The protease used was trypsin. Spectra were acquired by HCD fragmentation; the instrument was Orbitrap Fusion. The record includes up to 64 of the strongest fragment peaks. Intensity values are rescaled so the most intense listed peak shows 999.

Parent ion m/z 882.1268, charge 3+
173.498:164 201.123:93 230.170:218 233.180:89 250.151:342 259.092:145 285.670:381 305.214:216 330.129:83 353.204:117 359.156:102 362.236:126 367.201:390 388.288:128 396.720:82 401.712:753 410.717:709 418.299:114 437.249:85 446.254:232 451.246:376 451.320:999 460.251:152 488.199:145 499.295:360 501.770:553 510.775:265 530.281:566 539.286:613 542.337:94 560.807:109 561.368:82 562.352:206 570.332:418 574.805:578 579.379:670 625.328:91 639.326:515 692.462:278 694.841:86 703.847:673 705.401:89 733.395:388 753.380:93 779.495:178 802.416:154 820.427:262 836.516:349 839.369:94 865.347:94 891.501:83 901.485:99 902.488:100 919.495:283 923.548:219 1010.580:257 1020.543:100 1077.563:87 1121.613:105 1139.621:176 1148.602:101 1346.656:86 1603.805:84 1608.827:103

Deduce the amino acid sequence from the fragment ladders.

Precursor at m/z 882.1268 and 3+, hence neutral mass 2643.359 Da.

y ladder, read from the C-terminal end, beginning with water plus a proton (19.018):
y1 451.320: +432.302 = K(+304.21)
y2 579.379: +128.059 = Q
y3 692.462: +113.083 = L/I
y4 779.495: +87.033 = S
y5 836.516: +57.021 = G
y6 923.548: +87.032 = S
y7 1010.580: +87.032 = S
y8 1139.621: +129.041 = E
MH+ minus the last y ion: 1504.74 = an open gap

b ladder, read from the N-terminal end, beginning with a proton (1.007):
b1 362.236: +361.229 = G with the terminal +304.21
b2 499.295: +137.059 = H
b3 570.332: +71.037 = A
b4 733.395: +163.063 = Y
b5 820.427: +87.032 = S
b6 919.495: +99.068 = V
b7 1020.543: +101.048 = T
b8 1077.563: +57.020 = G
b9 1148.602: +71.039 = A

b 1148.602 plus y 1139.621 differs from the neutral mass plus two protons by 357.15 = an open gap

Partial sequence: (tmtpro)-GHAYSVTGA[gap 357.15]ESSGSLQK(tmtpro). I and L are not distinguished.

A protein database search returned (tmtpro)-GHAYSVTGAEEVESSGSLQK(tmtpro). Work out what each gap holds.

EEV accounts for the 357.15 gap (calc. 357.154).
The whole peptide comes to 2643.364 Da, against 2643.359 measured.

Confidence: 99%
Ion assignments: {"internal-VT": 201.123, "b2(2+)": 250.151, "internal-EE": 259.092, "b3(2+)": 285.670, "whole tag": 305.214, "internal-AEE": 330.129, "internal-TGAE": 359.156, "b1": 362.236, "b4(2+)": 367.201, "b5-18(2+)": 401.712, "b5(2+)": 410.717, "b6-18(2+)": 451.246, "y1": 451.320, "b6(2+)": 460.251, "b2": 499.295, "b7-18(2+)": 501.770, "b7(2+)": 510.775, "b8-18(2+)": 530.281, "b8(2+)": 539.286, "a3": 542.337, "y2-18": 561.368, "y2-17": 562.352, "b3": 570.332, "b9(2+)": 574.805, "y2": 579.379, "b10(2+)": 639.326, "y3": 692.462, "b11-18(2+)": 694.841, "b11(2+)": 703.847, "a4": 705.401, "b4": 733.395, "b12(2+)": 753.380, "y4": 779.495, "b5-18": 802.416, "b5": 820.427, "y5": 836.516, "a6": 891.501, "b6-18": 901.485, "b6-18 iso1": 902.488, "b6": 919.495, "y6": 923.548, "y7": 1010.580, "b7": 1020.543, "b8": 1077.563, "y8-18": 1121.613, "y8": 1139.621, "b9": 1148.602}